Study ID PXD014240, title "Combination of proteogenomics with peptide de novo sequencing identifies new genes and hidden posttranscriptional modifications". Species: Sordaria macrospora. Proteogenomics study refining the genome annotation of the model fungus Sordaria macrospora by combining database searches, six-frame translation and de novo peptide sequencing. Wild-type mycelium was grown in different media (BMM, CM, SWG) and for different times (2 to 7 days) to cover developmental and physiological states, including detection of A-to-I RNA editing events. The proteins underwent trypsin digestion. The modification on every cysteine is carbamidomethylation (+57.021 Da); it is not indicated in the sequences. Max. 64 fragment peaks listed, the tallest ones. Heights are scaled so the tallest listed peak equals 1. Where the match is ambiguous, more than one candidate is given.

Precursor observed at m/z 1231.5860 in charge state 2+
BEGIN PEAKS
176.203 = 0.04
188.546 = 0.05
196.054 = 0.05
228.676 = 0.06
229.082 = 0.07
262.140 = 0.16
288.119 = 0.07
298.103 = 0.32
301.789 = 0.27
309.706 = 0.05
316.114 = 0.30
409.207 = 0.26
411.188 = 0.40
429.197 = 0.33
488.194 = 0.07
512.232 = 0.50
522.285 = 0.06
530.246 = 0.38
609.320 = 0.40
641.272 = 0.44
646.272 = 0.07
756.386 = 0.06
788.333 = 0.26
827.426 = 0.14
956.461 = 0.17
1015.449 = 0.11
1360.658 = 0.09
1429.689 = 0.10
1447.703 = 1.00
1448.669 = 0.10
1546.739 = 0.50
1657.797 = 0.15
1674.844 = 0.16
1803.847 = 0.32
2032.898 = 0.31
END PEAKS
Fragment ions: 262.14: y2, 409.21: y3, 522.29: y4, 609.32: y5, 756.39: y6, 827.43: y7, 956.46: y8, 1360.66: y11, 1447.70: y12, 1674.84: y14, 1803.85: y15, 229.08: b2, 316.11: b3, 429.20: b4, 530.25: b5, 788.33: b7, 1015.45: b9, 1429.69: y12-H2O, 1657.80: y14-NH3, 298.10: b3-H2O, 411.19: b4-H2O, 512.23: b5-H2O, 641.27: b6-H2O, 288.12: a3, 488.19: TEEQ internal
Candidate: (ac)-ADSLTEEQVSEFKEAFSLFDK
Reliability: 99%
Elemental formula: C110H164N24O40 | Explained intensity: 81% | Bonds covered: 15 of 20 | Neutral mass: 2461.157 Da